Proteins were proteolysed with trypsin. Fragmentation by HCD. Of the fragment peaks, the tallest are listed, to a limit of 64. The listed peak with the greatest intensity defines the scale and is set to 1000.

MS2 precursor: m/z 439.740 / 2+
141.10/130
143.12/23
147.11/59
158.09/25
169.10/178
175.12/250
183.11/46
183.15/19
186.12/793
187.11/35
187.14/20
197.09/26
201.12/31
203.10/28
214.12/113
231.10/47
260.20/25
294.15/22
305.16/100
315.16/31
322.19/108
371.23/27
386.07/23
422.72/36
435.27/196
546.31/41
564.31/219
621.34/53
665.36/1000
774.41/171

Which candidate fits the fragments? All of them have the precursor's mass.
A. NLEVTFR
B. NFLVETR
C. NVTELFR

Candidate C. Series b and y, matched ions: 2 for A, 1 for B and 7 for C.

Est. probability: 99%
Peak assignments: y1-NH3+ = 158.09 | y1+ = 175.12 | internal-VT-H2O = 183.11 | a2+ = 186.12 | b2-NH3+ = 197.09 | internal-VT = 201.12 | internal-TE-CO = 203.10 | b2+ = 214.12 | internal-TE = 231.10 | y2-NH3+ = 305.16 | b3+ = 315.16 | y2+ = 322.19 | y3+ = 435.27 | y4-H2O+ = 546.31 | y4+ = 564.31 | y5+ = 665.36